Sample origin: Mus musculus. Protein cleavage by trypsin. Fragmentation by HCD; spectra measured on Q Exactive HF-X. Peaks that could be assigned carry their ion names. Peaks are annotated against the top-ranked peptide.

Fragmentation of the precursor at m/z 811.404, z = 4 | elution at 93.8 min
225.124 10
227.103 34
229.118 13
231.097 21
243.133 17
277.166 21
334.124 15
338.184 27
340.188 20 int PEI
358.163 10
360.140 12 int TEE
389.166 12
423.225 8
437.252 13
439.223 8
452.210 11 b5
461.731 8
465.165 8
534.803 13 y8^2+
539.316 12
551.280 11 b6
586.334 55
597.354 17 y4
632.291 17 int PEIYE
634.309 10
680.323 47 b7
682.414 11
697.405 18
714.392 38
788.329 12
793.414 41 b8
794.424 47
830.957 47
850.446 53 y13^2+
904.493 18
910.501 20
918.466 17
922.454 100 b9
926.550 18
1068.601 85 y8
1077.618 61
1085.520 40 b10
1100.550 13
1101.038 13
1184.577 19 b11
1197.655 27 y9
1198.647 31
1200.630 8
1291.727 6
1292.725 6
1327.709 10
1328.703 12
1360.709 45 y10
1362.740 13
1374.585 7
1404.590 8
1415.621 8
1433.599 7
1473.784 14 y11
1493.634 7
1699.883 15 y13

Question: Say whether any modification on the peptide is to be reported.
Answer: Modifications to report: none.

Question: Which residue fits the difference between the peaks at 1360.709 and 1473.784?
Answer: Delta = 113.075; match: leucine or isoleucine (L/I) (residue mass 113.084).

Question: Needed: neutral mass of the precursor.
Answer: First m/z − 1.00728, then × 4: 3241.587 Da.

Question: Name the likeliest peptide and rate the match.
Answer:
1) PPAADVEIEYVTEEPEIYEPNFIFFKR	0.99

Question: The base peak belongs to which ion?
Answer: The peak at m/z 922.454 comes from b9, that is, the first 9 residues (PPAADVEIE), charge 1+.

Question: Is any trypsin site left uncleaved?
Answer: Missed cleavages: 1; C-terminal to K26.